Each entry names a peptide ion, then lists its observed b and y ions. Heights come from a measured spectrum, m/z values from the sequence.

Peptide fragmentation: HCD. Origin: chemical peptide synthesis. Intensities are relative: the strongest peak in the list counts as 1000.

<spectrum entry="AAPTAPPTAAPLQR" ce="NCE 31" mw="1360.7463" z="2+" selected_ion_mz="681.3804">
<mz>950.542 475.775 610.343 853.489 412.219 341.182 1021.579 427.248 513.314 584.352 511.293 1122.627 756.436 240.134 509.272 655.389 175.119 1219.679 707.372 143.081 645.862 778.409</mz>
<I>1000 973 188 167 111 84 77 63 53 37 35 34 25 20 20 20 18 12 6 5 4 3</I>
<label>"y9" "y9++" "y12++" "y8" "b5" "b4" "y10" "y8++" "y4" "y5" "y10++" "y11" "y7" "b3" "b6" "y6" "y1" "y12" "b8" "b2" "y13++" "b9"</label>
</spectrum>

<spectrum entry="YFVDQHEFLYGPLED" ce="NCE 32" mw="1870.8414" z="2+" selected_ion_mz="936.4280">
<mz>1066.463 1179.547 473.224 1399.632 919.394 1342.610 311.139 530.246 790.352 263.087 134.045 693.309</mz>
<I>1000 928 776 697 622 425 421 392 294 238 226 209</I>
<label>"b8" "b9" "y4" "b11" "b7" "b10" "b2" "y5" "b6" "y2" "y1" "y6"</label>
</spectrum>

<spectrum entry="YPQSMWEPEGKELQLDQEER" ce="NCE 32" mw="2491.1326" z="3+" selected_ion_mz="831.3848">
<mz>785.889 917.432 789.374 561.263 1030.516 1159.559 676.290 1052.486 672.841 1570.771 943.450 304.162 261.123 922.376 1344.675 175.119 389.182 1008.970 850.410 476.214 607.254 1116.516 433.204 793.334 644.331 731.819 1287.654 737.363 1699.813 1148.472</mz>
<I>1000 517 513 485 422 376 365 344 264 248 217 202 184 160 145 139 132 132 113 113 103 96 72 61 57 56 56 54 33 31</I>
<label>"y13++" "y7" "y6" "y4" "y8" "y9" "y5" "y17++" "y11++" "y13" "y15++" "y2" "b2" "b7" "y11" "y1" "b3" "y16++" "y14++" "b4" "b5" "y18++" "y3" "b6" "y10++" "b12++" "y10" "y12++" "y14" "b9"</label>
</spectrum>

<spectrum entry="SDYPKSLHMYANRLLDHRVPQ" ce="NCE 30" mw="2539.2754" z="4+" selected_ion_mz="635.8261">
<mz>725.725 741.402 806.922 464.730 203.066 780.079 659.871 693.374 147.076 583.970 791.393 875.452 244.129 975.510 366.130 650.676 538.284 530.250 928.452 624.352 818.422 766.392 931.994 751.385 597.307 1039.557 318.682 678.309 499.299 621.665 567.331 376.196 521.917 494.604 1059.493 343.198 463.182</mz>
<I>1000 462 429 339 224 192 184 157 139 120 99 96 96 93 77 76 72 57 53 42 41 24 24 21 21 19 19 17 16 16 12 9 9 8 8 7 7</I>
<label>"y18+++" "y12++" "y13++" "b8++" "b2" "y19+++" "y11++" "y17+++" "y1" "y14+++" "b7" "y14++" "y2" "y16++" "b3" "y16+++" "y13+++" "b9++" "b8" "y10++" "y20+++" "b19+++" "y15++" "y6" "b15+++" "y17++" "y5++" "b6" "y4" "y15+++" "y9++" "y6++" "b13+++" "y12+++" "b9" "y3" "b4"</label>
</spectrum>

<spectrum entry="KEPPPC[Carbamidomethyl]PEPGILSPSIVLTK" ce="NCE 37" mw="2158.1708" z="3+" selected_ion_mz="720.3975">
<mz>757.482 844.514 709.334 957.598 1224.756 361.245 460.313 379.245 248.160 355.198 935.429 452.250 1089.503 147.113 660.429 258.145 549.303 1202.587 1127.703 573.397 612.882 601.797 1070.682 902.997 226.629 275.155 468.218 951.524 545.255 403.697</mz>
<I>1000 859 611 590 428 414 395 349 340 311 307 285 273 244 198 198 174 141 139 136 123 84 72 61 53 47 44 41 39 31</I>
<label>"y7" "y8" "b6" "y9" "y12" "y3" "y4" "y7++" "y2" "b3" "b8" "b4" "b10" "y1" "y6" "b2" "b5" "b11" "y11" "y5" "y12++" "b11++" "y10" "y17++" "b4++" "b5++" "b8++" "y18++" "b10++" "b7++"</label>
</spectrum>

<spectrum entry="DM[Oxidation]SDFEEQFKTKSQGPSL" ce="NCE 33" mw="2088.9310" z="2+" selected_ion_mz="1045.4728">
<mz>263.070 316.187 373.208 465.129 817.441 945.536 716.394 1092.605 350.102 588.299 813.412 914.442 219.134 612.197 501.267 1349.706 741.240 1220.663 739.878 870.282 870.926 1478.749 998.341 675.357</mz>
<I>1000 991 712 641 501 469 392 367 235 223 203 200 186 178 165 150 137 118 113 96 69 65 58 53</I>
<label>"b2" "y3" "y4" "b4" "y8" "y9" "y7" "y10" "b3" "y6" "y14++" "y16++" "y2" "b5" "y5" "y12" "b6" "y11" "y13++" "b7" "y15++" "y13" "b8" "y12++"</label>
</spectrum>

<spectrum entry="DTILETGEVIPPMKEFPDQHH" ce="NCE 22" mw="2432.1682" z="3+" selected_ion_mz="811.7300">
<mz>681.817 995.970 1052.512 931.449 880.925 330.166 443.250 572.293 852.414 738.359 217.082 633.274 633.290 1109.054 787.893 673.340 1071.557 958.473 421.194 1362.626 156.077 859.404 730.362 519.244 909.385 780.342 827.424 293.136 317.141 900.958 536.221</mz>
<I>1000 777 661 609 477 290 215 140 129 126 113 101 101 95 92 89 88 87 55 41 40 35 28 18 17 17 15 13 11 8 7</I>
<label>"y11++" "y17++" "y18++" "y16++" "y15++" "b3" "b4" "b5" "y14++" "y12++" "b2" "y5" "y10++" "y19++" "y13++" "b6" "b10" "b9" "y3" "y11" "y1" "b8" "b7" "y8++" "y7" "y6" "b15++" "y2" "y5++" "b16++" "y4"</label>
</spectrum>

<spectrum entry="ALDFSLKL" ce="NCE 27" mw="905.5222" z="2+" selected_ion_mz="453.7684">
<mz>722.408 185.128 607.381 260.197 460.313 300.155 835.492 373.281 132.102 534.256 418.250 647.340 775.435</mz>
<I>1000 367 269 254 152 144 91 73 44 22 17 8 5</I>
<label>"y6" "b2" "y5" "y2" "y4" "b3" "y7" "y3" "y1" "b5" "y7++" "b6" "b7"</label>
</spectrum>

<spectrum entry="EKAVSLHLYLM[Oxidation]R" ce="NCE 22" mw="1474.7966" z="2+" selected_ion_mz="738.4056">
<mz>609.837 1048.561 848.445 711.386 673.884 598.302 428.250 175.119 961.529 329.182 878.509 1147.629 435.238</mz>
<I>1000 608 511 452 436 344 320 316 221 220 190 185 163</I>
<label>"y10++" "y8" "y6" "y5" "y11++" "y4" "b4" "y1" "y7" "b3" "b8" "y9" "y3"</label>
</spectrum>